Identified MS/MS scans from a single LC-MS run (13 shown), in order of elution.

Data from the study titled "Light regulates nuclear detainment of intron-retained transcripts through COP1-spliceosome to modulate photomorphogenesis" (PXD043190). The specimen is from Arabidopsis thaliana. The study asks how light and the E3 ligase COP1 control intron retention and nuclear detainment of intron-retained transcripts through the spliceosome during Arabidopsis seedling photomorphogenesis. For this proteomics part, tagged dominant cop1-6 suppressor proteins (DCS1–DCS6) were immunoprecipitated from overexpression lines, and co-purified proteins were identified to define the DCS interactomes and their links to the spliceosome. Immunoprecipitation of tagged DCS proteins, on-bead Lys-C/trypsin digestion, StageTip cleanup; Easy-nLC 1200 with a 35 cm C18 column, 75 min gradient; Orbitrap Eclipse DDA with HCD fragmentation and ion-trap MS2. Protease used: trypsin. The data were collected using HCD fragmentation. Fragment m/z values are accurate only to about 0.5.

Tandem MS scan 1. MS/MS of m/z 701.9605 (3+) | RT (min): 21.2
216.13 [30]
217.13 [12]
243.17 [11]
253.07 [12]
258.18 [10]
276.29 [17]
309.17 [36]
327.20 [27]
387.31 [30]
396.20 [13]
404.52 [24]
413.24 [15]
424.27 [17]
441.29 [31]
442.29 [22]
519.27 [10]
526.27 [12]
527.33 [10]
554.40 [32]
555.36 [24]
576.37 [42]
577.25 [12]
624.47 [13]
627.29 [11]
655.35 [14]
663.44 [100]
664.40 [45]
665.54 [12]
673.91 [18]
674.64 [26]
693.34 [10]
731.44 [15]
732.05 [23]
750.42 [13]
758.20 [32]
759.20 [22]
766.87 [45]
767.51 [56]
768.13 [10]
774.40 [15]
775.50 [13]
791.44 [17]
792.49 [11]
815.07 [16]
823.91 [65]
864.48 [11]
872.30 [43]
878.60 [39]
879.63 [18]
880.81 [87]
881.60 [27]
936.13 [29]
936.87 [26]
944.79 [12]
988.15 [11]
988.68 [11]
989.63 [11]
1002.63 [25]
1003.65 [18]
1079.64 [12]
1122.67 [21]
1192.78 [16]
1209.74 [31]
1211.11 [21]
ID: ESQNLADHSDESQSGDQEK (confidence 0.99)
Intensity explained: 47%
Bonds covered: 15 of 18
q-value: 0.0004
Order not shown by the fragments: N4-L5, D10-E11, E18-K19
Ions assigned: 276.29: y2, 327.20: b3-18, 404.52: y3, 441.29: b4-18, 519.27: y4, 554.40: b5-18, 576.37: y5, 577.25: y5 isotope, 663.44: y6, 664.40: y6 isotope, 673.91: y12^2, 731.44: y13^2, 758.20: y14-18^2 or b7, 766.87: y14^2, 774.40: y7-17, 791.44: y7, 792.49: y7 isotope, 878.60: y8, 879.63: y8 isotope, 880.81: y16^2, 944.79: y17^2, 988.15: y18^2, 1122.67: y10, 1209.74: y11

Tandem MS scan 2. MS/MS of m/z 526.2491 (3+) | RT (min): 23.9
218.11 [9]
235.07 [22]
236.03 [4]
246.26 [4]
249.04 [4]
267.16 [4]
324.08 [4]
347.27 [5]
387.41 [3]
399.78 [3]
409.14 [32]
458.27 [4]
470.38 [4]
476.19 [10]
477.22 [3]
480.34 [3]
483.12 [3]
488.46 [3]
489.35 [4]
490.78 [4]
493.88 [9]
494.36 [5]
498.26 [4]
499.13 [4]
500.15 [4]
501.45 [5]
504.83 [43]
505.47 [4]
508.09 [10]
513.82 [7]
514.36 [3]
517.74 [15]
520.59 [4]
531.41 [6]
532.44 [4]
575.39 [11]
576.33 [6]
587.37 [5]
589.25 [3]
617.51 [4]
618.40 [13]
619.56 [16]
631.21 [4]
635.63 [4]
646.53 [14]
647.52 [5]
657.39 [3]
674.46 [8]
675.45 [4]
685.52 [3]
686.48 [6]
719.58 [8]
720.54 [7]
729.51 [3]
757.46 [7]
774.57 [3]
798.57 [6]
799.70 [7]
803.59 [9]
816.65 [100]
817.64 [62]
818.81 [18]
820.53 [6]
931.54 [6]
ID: KEETEGEQAVEEAK (confidence 0.99)
Intensity explained: 17%
Bonds covered: 10 of 13
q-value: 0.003
Order not shown by the fragments: K1-E3, A13-K14
Ions assigned: 218.11: y2, 347.27: y3, 387.41: b3, 470.38: b4-18, 476.19: y4, 477.22: y4 isotope, 488.46: b4, 575.39: y5, 617.51: b5, 646.53: y6, 647.52: y6 isotope, 674.46: b6, 675.45: b6 isotope, 774.57: y7, 803.59: b7, 931.54: b8

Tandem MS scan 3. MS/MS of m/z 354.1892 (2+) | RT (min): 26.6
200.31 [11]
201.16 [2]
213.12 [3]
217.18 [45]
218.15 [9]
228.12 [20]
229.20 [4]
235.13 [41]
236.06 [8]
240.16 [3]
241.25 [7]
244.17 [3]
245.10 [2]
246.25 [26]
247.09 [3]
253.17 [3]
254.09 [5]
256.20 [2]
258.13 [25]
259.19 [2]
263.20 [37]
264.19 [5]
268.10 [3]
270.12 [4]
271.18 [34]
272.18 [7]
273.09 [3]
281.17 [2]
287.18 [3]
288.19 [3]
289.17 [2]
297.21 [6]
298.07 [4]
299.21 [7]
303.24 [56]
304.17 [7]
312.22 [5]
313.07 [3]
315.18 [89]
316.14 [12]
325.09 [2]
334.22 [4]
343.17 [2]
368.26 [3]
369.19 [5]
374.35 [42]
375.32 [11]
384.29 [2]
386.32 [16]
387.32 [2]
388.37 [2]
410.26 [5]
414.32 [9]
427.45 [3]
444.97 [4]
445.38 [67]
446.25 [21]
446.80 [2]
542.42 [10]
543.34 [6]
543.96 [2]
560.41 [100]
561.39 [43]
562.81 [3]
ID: FDAAGVK (confidence 0.99)
Intensity explained: 47%
Bonds covered: 5 of 6
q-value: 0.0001
Order not shown by the fragments: V6-K7
Ions assigned: 235.13: a2, 246.25: y2, 263.20: b2, 303.24: y3, 334.22: b3, 374.35: y4, 375.32: y4 isotope, 445.38: y5, 446.25: y5 isotope, 542.42: y6-18, 560.41: y6

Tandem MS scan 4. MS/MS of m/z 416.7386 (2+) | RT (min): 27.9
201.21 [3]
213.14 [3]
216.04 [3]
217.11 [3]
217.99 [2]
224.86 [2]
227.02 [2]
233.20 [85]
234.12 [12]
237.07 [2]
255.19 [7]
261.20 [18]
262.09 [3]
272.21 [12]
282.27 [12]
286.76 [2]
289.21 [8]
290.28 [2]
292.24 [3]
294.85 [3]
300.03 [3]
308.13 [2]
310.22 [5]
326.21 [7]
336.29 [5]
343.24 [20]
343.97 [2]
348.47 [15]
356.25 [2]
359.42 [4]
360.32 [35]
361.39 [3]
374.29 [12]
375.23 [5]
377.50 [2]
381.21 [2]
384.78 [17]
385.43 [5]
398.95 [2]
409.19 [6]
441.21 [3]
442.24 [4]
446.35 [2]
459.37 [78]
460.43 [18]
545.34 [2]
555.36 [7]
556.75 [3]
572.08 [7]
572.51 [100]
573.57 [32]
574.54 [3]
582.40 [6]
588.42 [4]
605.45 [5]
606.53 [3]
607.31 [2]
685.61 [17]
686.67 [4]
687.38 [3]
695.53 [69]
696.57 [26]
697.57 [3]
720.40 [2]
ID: M[Oxidation]IIVANR (confidence 0.95)
Intensity explained: 61%
Bonds covered: 5 of 6
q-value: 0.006
Species: Arabidopsis thaliana
Order not shown by the fragments: N6-R7
Ions assigned: 233.20: a2, 261.20: b2, 272.21: y2-17, 289.21: y2, 343.24: y3-17 or y6^2, 356.25: b3-18, 360.32: y3, 361.39: y3 isotope, 374.29: b3, 459.37: y4, 460.43: y4 isotope, 555.36: y5-17, 572.51: y5, 573.57: y5 isotope, 685.61: y6, 686.67: y6 isotope

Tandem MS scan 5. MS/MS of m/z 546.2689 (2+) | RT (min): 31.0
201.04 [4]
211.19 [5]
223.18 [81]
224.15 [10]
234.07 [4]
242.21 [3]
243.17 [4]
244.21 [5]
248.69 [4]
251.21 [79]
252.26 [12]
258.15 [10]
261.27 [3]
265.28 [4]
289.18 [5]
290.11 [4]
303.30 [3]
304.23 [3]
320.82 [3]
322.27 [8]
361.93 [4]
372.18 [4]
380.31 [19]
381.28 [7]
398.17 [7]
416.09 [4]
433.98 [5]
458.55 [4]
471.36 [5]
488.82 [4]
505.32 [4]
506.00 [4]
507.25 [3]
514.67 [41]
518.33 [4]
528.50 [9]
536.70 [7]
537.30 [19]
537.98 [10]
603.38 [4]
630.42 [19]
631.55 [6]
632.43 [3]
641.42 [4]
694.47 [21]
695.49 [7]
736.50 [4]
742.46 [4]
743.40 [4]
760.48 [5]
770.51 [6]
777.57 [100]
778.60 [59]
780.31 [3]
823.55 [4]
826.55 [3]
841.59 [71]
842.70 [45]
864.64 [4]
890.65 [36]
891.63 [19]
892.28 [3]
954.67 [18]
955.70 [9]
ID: HLFGSVEM[Oxidation]R (confidence 0.95)
Intensity explained: 46%
Bonds covered: 5 of 8
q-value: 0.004
Order not shown by the fragments: G4-V6, M8-R9
Ions assigned: 223.18: a2, 251.21: b2, 304.23: y2-18, 322.27: y2, 380.31: b3-18, 381.28: b3-18 isotope, 537.30: precursor-18^2, 641.42: b6, 694.47: y6, 695.49: y6 isotope, 770.51: b7, 823.55: y7-18, 841.59: y7, 842.70: y7 isotope, 954.67: y8, 955.70: y8 isotope

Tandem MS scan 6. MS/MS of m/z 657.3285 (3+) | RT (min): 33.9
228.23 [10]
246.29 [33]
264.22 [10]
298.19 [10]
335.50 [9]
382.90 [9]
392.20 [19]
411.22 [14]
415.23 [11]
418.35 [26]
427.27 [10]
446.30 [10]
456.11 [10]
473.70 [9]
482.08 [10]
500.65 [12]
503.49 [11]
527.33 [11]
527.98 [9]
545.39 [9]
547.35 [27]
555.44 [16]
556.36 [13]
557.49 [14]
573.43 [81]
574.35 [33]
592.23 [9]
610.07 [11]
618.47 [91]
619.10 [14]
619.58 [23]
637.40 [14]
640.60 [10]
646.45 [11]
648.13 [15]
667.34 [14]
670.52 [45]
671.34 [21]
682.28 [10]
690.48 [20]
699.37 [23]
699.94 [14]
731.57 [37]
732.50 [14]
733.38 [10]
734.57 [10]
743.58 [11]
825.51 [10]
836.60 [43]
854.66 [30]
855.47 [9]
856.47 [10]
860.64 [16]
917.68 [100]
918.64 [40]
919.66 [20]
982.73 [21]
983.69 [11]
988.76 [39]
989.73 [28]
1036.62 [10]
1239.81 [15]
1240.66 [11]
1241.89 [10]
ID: KVSEEPPSQAGEIAEGDVK (confidence 0.99)
Intensity explained: 63%
Bonds covered: 11 of 18
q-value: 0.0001
Order not shown by the fragments: K1-E5, P7-S8, G16-D17, V18-K19
Ions assigned: 228.23: b2 or y2-18, 246.29: y2, 418.35: y4, 527.33: b10^2, 547.35: y5, 555.44: b5-18, 573.43: b5, 574.35: b5 isotope, 618.47: y6, 670.52: b6, 671.34: b6 isotope, 731.57: y7, 732.50: y7 isotope, 836.60: b8-18, 854.66: b8, 855.47: b8 isotope, 860.64: y8, 917.68: y9, 918.64: y9 isotope, 982.73: b9, 983.69: b9 isotope, 988.76: y10, 989.73: y10 isotope, 1239.81: b12, 1240.66: b12 isotope

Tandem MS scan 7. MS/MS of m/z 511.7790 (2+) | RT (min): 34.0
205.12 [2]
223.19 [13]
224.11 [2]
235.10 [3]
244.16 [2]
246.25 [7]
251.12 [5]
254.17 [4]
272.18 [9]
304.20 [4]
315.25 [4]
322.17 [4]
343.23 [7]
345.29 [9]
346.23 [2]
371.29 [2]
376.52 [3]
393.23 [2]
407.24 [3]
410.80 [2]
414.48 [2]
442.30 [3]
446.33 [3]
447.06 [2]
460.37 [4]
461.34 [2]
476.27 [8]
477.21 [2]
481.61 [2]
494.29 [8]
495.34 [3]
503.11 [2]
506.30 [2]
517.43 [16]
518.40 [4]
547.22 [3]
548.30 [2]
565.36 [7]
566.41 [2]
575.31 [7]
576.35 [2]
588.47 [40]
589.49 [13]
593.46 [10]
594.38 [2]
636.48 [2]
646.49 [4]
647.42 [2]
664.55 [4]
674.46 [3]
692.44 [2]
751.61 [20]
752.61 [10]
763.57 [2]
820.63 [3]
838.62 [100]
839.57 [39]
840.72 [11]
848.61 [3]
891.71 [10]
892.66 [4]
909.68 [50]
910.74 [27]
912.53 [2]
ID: IASYAGDVVK (confidence 0.99)
Intensity explained: 70%
Bonds covered: 8 of 9
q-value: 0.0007
Order not shown by the fragments: V9-K10
Ions assigned: 244.16: a3, 246.25: y2, 254.17: b3-18, 272.18: b3, 345.29: y3, 442.30: y4-18, 460.37: y4, 506.30: b5, 517.43: y5, 518.40: y5 isotope, 588.47: y6, 589.49: y6 isotope, 751.61: y7, 752.61: y7 isotope, 820.63: y8-18, 838.62: y8, 839.57: y8 isotope, 848.61: a9, 891.71: y9-18, 909.68: y9, 910.74: y9 isotope

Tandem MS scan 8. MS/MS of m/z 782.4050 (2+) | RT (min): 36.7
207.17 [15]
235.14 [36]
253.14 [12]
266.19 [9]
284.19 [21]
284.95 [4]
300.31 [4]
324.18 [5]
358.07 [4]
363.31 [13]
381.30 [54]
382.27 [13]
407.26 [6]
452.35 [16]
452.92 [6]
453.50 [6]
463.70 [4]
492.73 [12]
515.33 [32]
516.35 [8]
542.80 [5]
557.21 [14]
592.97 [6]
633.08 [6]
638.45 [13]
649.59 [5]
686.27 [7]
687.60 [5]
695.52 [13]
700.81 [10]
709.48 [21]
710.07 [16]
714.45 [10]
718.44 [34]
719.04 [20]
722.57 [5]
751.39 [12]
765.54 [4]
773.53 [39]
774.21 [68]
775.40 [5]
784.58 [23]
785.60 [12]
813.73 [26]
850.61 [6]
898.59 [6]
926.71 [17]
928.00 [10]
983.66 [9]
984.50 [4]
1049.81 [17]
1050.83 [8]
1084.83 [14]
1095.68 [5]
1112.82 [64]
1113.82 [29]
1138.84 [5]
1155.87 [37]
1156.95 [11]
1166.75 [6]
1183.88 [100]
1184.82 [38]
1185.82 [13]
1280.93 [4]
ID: RGWDAQVLGEAPHK (confidence 0.99)
Intensity explained: 56%
Bonds covered: 8 of 13
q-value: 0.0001
Order not shown by the fragments: R1-D4, A5-Q6, H13-K14
Ions assigned: 284.19: y2, 363.31: y3-18, 381.30: y3, 382.27: y3 isotope, 452.35: y4, 492.73: b9^2, 515.33: b4, 516.35: b4 isotope, 557.21: b10^2, 638.45: y6, 714.45: b6, 751.39: y7, 773.53: precursor-18^2, 813.73: b7, 850.61: y8, 898.59: a8, 926.71: b8, 983.66: b9, 984.50: b9 isotope, 1049.81: y10, 1050.83: y10 isotope, 1095.68: b10-17, 1112.82: b10, 1113.82: b10 isotope, 1166.75: b11-17, 1183.88: b11, 1184.82: b11 isotope, 1280.93: b12

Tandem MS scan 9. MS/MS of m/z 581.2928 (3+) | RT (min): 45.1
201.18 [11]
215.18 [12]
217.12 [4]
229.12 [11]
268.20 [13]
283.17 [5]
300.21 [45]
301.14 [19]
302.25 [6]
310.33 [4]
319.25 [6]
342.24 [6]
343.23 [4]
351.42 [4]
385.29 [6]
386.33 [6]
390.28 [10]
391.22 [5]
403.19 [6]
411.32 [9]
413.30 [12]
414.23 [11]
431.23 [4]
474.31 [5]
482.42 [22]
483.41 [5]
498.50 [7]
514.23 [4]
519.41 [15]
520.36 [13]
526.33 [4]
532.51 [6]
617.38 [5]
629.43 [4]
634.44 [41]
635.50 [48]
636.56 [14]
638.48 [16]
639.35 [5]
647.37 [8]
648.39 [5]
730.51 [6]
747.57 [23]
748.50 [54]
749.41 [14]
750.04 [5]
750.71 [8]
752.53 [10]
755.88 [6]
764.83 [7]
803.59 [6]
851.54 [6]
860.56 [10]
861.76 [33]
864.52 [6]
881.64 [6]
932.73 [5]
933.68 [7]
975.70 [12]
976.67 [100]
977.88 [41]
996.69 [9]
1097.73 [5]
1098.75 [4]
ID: ITPGLYTDENGVATYK (confidence 0.90)
Intensity explained: 13%
Bonds covered: 8 of 15
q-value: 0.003
Order not shown by the fragments: I1-T2, P3-Y6, G11-A13, Y15-K16
Ions assigned: 215.18: b2, 310.33: y2, 411.32: y3, 482.42: y4 or b5, 638.48: y6, 639.35: y6 isotope, 752.53: y7, 864.52: y8-17, 881.64: y8, 996.69: y9, 1097.73: y10, 1098.75: y10 isotope

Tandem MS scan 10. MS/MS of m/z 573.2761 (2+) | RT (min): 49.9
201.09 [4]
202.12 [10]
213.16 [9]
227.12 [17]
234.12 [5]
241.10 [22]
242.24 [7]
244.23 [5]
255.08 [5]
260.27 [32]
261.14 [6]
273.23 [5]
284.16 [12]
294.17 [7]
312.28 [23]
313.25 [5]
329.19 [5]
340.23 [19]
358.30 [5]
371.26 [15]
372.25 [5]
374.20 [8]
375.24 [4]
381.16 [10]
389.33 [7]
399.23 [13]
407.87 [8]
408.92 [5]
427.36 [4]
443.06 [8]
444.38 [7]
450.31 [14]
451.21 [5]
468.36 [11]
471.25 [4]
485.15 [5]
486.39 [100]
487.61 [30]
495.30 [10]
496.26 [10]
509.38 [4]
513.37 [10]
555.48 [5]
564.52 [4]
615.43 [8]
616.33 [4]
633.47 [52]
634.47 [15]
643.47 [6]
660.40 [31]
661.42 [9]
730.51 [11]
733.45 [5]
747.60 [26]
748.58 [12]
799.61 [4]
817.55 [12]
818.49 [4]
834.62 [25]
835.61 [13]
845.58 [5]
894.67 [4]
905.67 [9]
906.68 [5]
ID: [Gln->pyro-Glu]-QEASNFPELK (confidence 0.99)
Intensity explained: 69%
Bonds covered: 7 of 9
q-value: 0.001
Order not shown by the fragments: Q1-E2, L9-K10
Ions assigned: 213.16: a2, 241.10: b2, 260.27: y2, 284.16: a3, 294.17: b3-18, 312.28: b3, 371.26: a4, 381.16: b4-18, 389.33: y3, 399.23: b4, 468.36: y4-18, 486.39: y4, 495.30: b5-18, 496.26: b5-17, 513.37: b5, 564.52: precursor-18^2, 615.43: y5-18, 616.33: y5-18 isotope, 633.47: y5, 634.47: y5 isotope, 660.40: b6, 661.42: b6 isotope, 730.51: y6-17, 747.60: y6, 748.58: y6 isotope, 817.55: y7-17, 818.49: y7-17 isotope, 834.62: y7, 835.61: y7 isotope, 905.67: y8, 906.68: y8 isotope

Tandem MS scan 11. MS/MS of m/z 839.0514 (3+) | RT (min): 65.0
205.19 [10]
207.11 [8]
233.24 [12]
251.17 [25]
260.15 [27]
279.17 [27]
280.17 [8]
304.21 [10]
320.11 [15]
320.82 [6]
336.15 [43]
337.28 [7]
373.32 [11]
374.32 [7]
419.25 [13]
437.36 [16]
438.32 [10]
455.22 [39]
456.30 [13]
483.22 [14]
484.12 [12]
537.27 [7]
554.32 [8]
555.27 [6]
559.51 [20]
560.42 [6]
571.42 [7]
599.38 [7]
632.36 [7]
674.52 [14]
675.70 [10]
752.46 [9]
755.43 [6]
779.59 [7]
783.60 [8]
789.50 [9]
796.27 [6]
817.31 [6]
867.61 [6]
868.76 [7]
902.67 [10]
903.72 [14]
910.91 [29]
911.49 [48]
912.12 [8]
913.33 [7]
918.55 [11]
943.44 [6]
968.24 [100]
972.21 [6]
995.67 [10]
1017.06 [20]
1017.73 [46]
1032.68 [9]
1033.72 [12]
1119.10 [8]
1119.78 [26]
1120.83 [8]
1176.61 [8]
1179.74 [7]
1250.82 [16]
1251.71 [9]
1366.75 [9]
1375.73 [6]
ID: YDGFVISGSSHDAFENDDWILK (confidence 0.99)
Intensity explained: 38%
Bonds covered: 14 of 21
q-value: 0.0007
Species: Arabidopsis thaliana
Order not shown by the fragments: Y1-D2, V5-I6, G8-D12, L21-K22
Ions assigned: 251.17: a2, 260.15: y2, 279.17: b2, 336.15: b3, 373.32: y3, 455.22: a4, 483.22: b4, 559.51: y4, 560.42: y4 isotope, 674.52: y5, 789.50: y6, 867.61: y15^2, 903.72: y7, 910.91: y16^2, 1017.06: y18^2, 1032.68: y8, 1119.10: y20^2, 1179.74: y9, 1250.82: y10, 1251.71: y10 isotope

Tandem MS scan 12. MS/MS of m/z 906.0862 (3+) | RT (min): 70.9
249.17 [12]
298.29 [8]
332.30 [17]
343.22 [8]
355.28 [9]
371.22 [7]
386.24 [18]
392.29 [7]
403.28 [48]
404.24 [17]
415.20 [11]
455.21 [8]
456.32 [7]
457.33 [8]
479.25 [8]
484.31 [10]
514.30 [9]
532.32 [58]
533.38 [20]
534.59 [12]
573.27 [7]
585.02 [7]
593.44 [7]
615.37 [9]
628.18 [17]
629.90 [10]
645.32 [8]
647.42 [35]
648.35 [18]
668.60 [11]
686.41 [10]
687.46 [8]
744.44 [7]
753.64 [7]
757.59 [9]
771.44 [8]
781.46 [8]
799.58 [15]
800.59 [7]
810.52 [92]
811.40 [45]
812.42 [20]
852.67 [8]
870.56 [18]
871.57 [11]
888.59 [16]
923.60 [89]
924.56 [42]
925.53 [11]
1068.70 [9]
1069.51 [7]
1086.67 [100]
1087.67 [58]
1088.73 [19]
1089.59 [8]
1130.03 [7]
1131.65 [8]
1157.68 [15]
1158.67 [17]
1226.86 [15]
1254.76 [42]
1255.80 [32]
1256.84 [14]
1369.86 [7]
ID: ALLGEDSLASEFDNPAYLYDEPMR (confidence 0.99)
Intensity explained: 68%
Bonds covered: 13 of 23
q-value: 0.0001
Order not shown by the fragments: A1-L3, D6-S7, S10-N14, A16-Y17, P22-R24
Ions assigned: 298.29: b3, 355.28: b4, 386.24: y3-17, 403.28: y3, 404.24: y3 isotope, 484.31: b5, 514.30: y4-18, 532.32: y4, 533.38: y4 isotope, 628.18: y10^2, 647.42: y5, 648.35: y5 isotope, 686.41: b7, 781.46: b8-18, 799.58: b8, 800.59: b8 isotope, 810.52: y6, 811.40: y6 isotope, 852.67: b9-18, 870.56: b9, 871.57: b9 isotope, 888.59: b17-18^2, 923.60: y7, 924.56: y7 isotope, 1068.70: b11-18 or y8-18, 1086.67: y8 or b11, 1157.68: y9, 1254.76: y10, 1255.80: y10 isotope

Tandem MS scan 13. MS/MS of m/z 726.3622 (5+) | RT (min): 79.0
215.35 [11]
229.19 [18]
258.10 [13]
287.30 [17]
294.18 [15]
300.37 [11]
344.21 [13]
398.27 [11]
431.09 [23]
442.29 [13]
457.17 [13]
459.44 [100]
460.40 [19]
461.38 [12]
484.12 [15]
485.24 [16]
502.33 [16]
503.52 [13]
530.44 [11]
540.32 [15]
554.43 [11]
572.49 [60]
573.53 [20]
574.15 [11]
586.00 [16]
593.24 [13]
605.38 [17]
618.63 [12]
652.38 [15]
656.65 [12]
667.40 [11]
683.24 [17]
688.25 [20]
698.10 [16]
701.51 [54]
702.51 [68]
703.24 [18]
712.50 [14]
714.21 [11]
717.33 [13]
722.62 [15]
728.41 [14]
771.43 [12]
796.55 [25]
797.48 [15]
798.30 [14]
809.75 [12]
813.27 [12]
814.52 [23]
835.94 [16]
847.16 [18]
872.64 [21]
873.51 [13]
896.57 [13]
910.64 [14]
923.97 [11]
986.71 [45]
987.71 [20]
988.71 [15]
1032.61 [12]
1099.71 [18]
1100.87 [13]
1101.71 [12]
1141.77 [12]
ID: QSQSAPLTVEEQIM[Oxidation]TIYTGTNGYLDGLEIGQVR (confidence 0.90)
Intensity explained: 38%
Bonds covered: 10 of 32
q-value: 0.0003
Species: Arabidopsis thaliana
Order not shown by the fragments: Q1-Q3, S4-A5, P6-L7, T8-Y17, T18-Y23, D25-G26, G30-R33
Ions assigned: 344.21: b3, 442.29: y4-17, 459.44: y4, 460.40: y4 isotope, 502.33: b5, 554.43: y5-18, 572.49: y5, 573.53: y5 isotope, 701.51: y6, 712.50: b7, 814.52: y7, 847.16: y16^2, 986.71: y9, 987.71: y9 isotope, 1099.71: y10, 1100.87: y10 isotope